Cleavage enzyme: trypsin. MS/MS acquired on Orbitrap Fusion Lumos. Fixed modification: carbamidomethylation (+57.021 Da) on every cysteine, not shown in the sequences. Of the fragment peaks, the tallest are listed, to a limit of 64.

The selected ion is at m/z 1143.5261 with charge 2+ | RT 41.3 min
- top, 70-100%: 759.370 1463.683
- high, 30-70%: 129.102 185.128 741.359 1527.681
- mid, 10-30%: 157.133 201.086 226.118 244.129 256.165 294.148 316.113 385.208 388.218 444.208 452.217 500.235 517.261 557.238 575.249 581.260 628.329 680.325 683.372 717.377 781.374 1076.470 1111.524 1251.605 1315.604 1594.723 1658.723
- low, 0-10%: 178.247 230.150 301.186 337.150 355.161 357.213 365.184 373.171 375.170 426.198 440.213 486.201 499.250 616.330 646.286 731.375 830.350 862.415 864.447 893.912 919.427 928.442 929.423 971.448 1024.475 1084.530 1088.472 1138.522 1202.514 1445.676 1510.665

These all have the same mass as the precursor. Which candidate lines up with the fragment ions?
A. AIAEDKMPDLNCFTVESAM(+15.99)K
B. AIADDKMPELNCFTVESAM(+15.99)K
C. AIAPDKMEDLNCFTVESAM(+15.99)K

Result: A, AIAEDKMPDLNCFTVESAM(+15.99)K. A count of matched b and y ions gives 21 for A, 14 for B and 14 for C.

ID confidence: 0.99
Ions assigned:
129.10  y(1)-18
157.13  a(2)
185.13  b(2)
201.09  internal-AE
230.15  y(2)-64
244.13  internal-DK
256.17  b(3)
294.15  y(2)
301.19  y(3)-64
316.11  internal-AED
355.16  internal-EDK-18
357.21  a(4)
365.18  y(3)
373.17  internal-EDK
375.17  internal-DKM
385.21  b(4)
388.22  y(4)-64
440.21  internal-PDLN
444.21  internal-AEDK
452.22  y(4)
500.24  b(5)
517.26  y(5)-64
581.26  y(5)
616.33  y(6)-64
628.33  b(6)
680.33  y(6)
717.38  y(7)-64
731.38  a(7)
741.36  b(7)-18
759.37  b(7)
781.37  y(7)
864.45  y(8)-64
893.91  y(15)^2
928.44  y(8)
971.45  b(9)
1024.48  y(9)-64
1084.53  b(10)
1088.47  y(9)
1111.52  parent-64^2
1138.52  y(10)-64
1202.51  y(10)
1251.61  y(11)-64
1315.60  y(11)
1463.68  y(13)-64
1510.67  y(13)-17
1527.68  y(13)
1594.72  y(14)-64
1658.72  y(14)